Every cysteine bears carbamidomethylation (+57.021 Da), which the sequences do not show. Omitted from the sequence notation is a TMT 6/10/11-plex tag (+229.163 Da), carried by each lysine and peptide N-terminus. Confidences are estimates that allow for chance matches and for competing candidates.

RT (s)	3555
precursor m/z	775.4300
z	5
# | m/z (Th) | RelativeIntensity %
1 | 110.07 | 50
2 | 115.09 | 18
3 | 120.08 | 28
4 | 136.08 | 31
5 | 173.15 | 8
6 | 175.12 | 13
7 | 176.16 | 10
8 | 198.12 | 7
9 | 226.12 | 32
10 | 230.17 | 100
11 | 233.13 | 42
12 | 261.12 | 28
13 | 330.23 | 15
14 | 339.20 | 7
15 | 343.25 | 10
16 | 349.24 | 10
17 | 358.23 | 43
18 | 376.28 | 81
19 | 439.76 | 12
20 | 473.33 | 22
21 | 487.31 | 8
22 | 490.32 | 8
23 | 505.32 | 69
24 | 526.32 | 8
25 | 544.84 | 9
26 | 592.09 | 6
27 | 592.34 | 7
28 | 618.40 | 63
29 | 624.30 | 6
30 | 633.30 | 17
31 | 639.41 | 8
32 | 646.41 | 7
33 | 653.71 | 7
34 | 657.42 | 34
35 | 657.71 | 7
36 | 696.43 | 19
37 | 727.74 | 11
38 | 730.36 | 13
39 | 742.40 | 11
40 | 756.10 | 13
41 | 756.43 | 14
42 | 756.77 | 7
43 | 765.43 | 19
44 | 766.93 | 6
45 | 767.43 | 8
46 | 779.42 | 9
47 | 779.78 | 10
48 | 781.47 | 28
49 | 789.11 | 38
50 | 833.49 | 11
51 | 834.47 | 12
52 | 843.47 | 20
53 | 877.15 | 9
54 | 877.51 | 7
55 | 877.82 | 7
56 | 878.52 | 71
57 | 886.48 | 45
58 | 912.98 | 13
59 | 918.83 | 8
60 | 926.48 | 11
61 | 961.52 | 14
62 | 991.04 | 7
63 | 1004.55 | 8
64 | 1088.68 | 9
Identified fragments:
H immonium	110.07
Y immonium	136.08
PQ-CO internal	198.12
PQ internal	226.12
intact tag	230.17
PY-CO internal	233.13
PY internal	261.12
a1	330.23
PQL internal	339.20
b1	358.23
y1	376.28
y5++	439.76
y2-H2O	487.31
y2	505.32
b3	526.32
y3	618.40
b4	639.41
b5	696.43
b16+++	727.74
b12++	742.40
b17+++	765.43
y4	781.47
b18+++	789.11
b6	833.49
b19+++	843.47
y5	878.52
b20+++	886.48
b21+++	918.83
b22+++	961.52
Possible identities:
1. QPALGHPGQRPDKEPNLAYEPQLPYIEK, 90%
Modified residues: only the fixed ones; Elemental formula: C168[13C]12H281N42[15N]3O49; Mass error: -1.5 ppm; Bond coverage: 18 of 27; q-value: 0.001; Protein: Tight junction protein 1 (Tjp1, P39447); Protein positions: 1021-1048; Species: Mus musculus; Measured neutral mass: 3872.114 Da; Order not fixed by the main ion series: P2-A3, P7-D12, K13-N16

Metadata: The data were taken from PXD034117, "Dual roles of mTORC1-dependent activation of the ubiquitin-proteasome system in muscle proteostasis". Sample organism: Mus musculus. The proteins were cleaved with trypsin. Mass spectrometer: Q Exactive HF.